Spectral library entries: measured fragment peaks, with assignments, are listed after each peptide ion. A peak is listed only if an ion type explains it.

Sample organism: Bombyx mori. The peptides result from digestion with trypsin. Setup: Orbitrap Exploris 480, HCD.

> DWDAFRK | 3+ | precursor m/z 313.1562
112.087;0.18 [immonium R-17]
120.081;0.95 [immonium F]
129.102;0.81 [y1-18]
130.086;0.54 [y1-17]
147.113;0.83 [y1]
159.092;0.69 [immonium W]
261.164;0.88 [y4^2]
274.119;0.68 [a2]
286.188;0.13 [y2-17]
303.215;0.28 [y2]
310.166;0.18 [y5-17^2]
318.678;0.74 [y5^2]
387.664;0.14 [b6-17^2]
433.258;0.15 [y3-17]
450.283;1.00 [y3]
521.321;0.40 [y4]
636.348;0.30 [y5]
Chance of being right: 99%

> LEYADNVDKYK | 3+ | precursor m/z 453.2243
147.113;0.72 [y1]
215.140;1.00 [a2]
243.135;0.35 [b2]
301.117;0.12 [int ADN]
310.177;0.29 [y2]
350.136;0.14 [int YAD]
438.273;0.23 [y3]
476.742;0.13 [y8^2]
553.302;0.29 [y4]
558.277;0.13 [y9^2]
652.370;0.14 [y5]
766.409;0.21 [y6]
864.413;0.12 [y7-17]
881.441;0.41 [y7]
952.475;0.35 [y8]
Chance of being right: 90%

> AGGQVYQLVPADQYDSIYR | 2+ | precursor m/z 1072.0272
175.120;0.06 [y1]
186.088;0.05 [b3]
243.109;0.04 [int GGQ]
285.158;0.02 [int GQV]
286.154;0.02 [a4]
292.130;0.04 [int YQ]
314.146;0.12 [b4]
338.183;0.02 [y2]
342.177;0.03 [int GGQV]
385.222;0.05 [a5]
391.200;0.03 [int QVY]
396.189;0.04 [b5-17]
405.214;0.04 [int YQL]
413.216;0.09 [b5]
504.282;0.03 [int VYQL]
538.301;0.12 [y4]
548.283;0.02 [a6]
559.252;0.04 [b6-17]
576.277;0.04 [b6]
704.339;0.04 [b7]
799.408;0.02 [b8-18]
800.398;0.03 [b8-17]
816.388;0.02 [y6]
817.421;0.09 [b8]
916.494;0.04 [b9]
944.450;0.12 [y7]
1130.515;0.02 [y9]
1209.568;0.02 [y10-18]
1210.545;0.03 [y10-17]
1227.567;1.00 [y10]
1326.637;0.24 [y11]
1439.721;0.16 [y12]
1550.747;0.05 [y13-17]
1567.774;0.09 [y13]
1730.848;0.15 [y14]
1829.897;0.02 [y15]
Chance of being right: 99%

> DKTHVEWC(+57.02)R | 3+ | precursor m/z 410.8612
133.043;0.09 [immonium C(cam)]
158.093;0.20 [y1-17]
159.093;0.18 [immonium W]
175.119;1.00 [y1]
226.120;0.14 [b2-18]
241.623;0.09 [b4^2]
318.123;0.14 [y2-17]
335.151;0.22 [y2]
338.183;0.10 [int THV]
443.703;0.16 [y6^2]
454.243;0.12 [a4]
464.230;0.10 [b4-18]
482.236;0.32 [b4]
494.224;0.14 [y7^2]
521.230;0.62 [y3]
632.261;0.19 [y4-18]
650.273;0.79 [y4]
749.341;0.49 [y5]
Chance of being right: 99%